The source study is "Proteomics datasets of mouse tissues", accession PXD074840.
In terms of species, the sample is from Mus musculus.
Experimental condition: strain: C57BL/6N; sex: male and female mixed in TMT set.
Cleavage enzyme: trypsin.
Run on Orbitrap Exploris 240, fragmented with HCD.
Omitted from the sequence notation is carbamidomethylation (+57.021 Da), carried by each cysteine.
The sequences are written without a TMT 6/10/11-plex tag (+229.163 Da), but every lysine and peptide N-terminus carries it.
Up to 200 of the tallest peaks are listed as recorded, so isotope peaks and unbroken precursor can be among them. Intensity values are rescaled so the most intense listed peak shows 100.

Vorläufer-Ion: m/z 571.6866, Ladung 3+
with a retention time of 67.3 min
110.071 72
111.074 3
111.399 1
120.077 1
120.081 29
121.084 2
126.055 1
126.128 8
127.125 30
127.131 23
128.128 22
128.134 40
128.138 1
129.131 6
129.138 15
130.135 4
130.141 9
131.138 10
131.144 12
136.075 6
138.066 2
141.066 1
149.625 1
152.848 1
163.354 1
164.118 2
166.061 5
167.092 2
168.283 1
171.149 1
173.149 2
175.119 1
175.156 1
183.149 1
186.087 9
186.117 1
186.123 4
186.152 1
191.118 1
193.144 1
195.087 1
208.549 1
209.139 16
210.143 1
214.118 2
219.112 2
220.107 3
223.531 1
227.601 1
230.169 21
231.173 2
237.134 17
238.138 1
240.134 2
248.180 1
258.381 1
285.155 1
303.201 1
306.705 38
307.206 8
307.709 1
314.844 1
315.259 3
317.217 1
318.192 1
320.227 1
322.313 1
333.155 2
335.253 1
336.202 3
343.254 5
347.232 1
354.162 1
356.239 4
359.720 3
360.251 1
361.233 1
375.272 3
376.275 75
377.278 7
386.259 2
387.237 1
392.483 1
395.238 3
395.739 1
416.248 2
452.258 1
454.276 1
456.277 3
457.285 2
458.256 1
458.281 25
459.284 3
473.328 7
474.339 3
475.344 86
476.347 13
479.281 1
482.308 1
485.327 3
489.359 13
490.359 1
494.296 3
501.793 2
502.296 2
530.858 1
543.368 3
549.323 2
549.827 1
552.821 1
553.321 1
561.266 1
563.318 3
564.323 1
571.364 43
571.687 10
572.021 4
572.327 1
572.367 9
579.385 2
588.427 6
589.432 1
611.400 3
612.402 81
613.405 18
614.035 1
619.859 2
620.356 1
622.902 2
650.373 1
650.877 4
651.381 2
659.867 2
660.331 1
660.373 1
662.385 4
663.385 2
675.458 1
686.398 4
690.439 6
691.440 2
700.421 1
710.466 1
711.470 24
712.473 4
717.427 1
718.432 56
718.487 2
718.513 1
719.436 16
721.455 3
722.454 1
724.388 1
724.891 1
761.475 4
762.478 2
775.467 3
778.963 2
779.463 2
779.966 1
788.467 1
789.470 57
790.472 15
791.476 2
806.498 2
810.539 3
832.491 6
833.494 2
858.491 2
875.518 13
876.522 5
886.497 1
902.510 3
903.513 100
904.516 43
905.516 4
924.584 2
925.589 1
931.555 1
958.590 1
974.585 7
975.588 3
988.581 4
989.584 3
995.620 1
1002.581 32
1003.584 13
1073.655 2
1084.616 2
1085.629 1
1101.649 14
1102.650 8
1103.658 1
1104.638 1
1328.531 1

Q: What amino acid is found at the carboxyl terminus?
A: That is lysine (K).

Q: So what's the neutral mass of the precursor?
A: 1712.038 Da, from (m/z − 1.00728) × 3.

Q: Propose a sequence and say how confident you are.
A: LDLFANVVHVK
Confidence in the match: secure, 99%

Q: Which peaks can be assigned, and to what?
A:
376.275,y1
475.344,y2
612.402,y3
306.705,y3^2
711.470,y4
356.239,y4^2
810.539,y5
924.584,y6
995.620,y7
343.254,b1
458.281,b2
718.432,b4
789.470,b5
903.513,b6
1002.581,b7
1101.649,b8
619.859,b9^2
700.421,b4-H2O
1084.616,b8-NH3
315.259,a1
543.368,a3
690.439,a4
761.475,a5
875.518,a6
974.585,a7
1073.655,a8
571.687,precursor^3
186.087,internal-AN
186.123,internal-NV-CO
191.118,internal-FA-CO
209.139,internal-VH-CO
214.118,internal-NV
219.112,internal-FA
237.134,internal-VH
285.155,internal-ANV
333.155,internal-FAN
336.202,internal-VVH
110.071,imm. H
120.081,imm. F
230.169,cleaved tag
126.128,reporter ion
127.125,reporter ion
127.131,reporter ion
128.128,reporter ion
128.134,reporter ion
128.138,reporter ion
129.131,reporter ion
129.138,reporter ion
130.135,reporter ion
130.141,reporter ion
131.138,reporter ion
131.144,reporter ion
111.074,imm. H iso1
121.084,imm. F iso1
210.143,internal-VH-CO iso1
231.173,cleaved tag iso1
238.138,internal-VH iso1
307.206,y3^2 iso1
307.709,y3^2 iso2
377.278,y1 iso1
459.284,b2 iso1
476.347,y2 iso1
572.021,precursor^3 iso1
613.405,y3 iso1
620.356,b9^2 iso1
691.440,a4 iso1
712.473,y4 iso1
719.436,b4 iso1
762.478,a5 iso1
790.472,b5 iso1
791.476,b5 iso2
876.522,a6 iso1
904.516,b6 iso1
905.516,b6 iso2
925.589,y6 iso1
975.588,a7 iso1
1003.584,b7 iso1
1085.629,b8-NH3 iso1
1102.650,b8 iso1
1103.658,b8 iso2